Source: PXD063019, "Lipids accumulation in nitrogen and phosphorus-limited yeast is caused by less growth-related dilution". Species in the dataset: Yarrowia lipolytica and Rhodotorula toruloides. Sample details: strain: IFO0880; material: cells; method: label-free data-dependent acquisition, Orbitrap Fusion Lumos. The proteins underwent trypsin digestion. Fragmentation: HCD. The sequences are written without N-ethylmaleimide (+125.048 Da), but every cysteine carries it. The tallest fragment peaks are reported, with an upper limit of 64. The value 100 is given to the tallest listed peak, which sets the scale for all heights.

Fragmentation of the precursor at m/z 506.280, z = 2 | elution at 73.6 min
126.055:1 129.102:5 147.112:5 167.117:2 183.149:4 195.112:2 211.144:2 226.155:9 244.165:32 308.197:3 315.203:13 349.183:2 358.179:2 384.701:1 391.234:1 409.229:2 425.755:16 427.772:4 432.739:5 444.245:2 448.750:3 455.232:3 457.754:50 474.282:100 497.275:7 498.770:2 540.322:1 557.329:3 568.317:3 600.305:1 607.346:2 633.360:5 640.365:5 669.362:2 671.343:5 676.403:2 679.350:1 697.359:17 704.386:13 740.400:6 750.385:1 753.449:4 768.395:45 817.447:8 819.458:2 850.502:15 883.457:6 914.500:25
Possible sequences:
* PPLM(+15.99)LEAPK (99%)
Formula: C46H78N10O13S; Calculated monoisotopic mass: 1010.5471 Da; Bond coverage: 8 of 8; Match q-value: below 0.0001; Order not shown by the fragments: none
Marked peaks:
y1-18: 129.10
y1: 147.11
a2: 167.12
internal-PL-28: 183.15
b2: 195.11
internal-PL: 211.14
y2-18: 226.16
y2: 244.17
b3: 308.20
y3: 315.20
internal-PLM(+15.99): 358.18
b4-64: 391.23
y7^2: 409.23
y8-64^2: 425.76
y4: 444.25
y8-18^2: 448.75
b4: 455.23
y8^2: 457.75
prec-64^2: 474.28
prec-18^2: 497.28
a5: 540.32
y5: 557.33
b5: 568.32
internal-PLM(+15.99)LE: 600.31
b6-64: 633.36
y6-64: 640.37
a6: 669.36
internal-PLM(+15.99)LEA: 671.34
b6-18: 679.35
b6: 697.36
a7: 740.40
b7-18: 750.39
y7-64: 753.45
b7: 768.40
y7: 817.45
y8-64: 850.50
y8: 914.50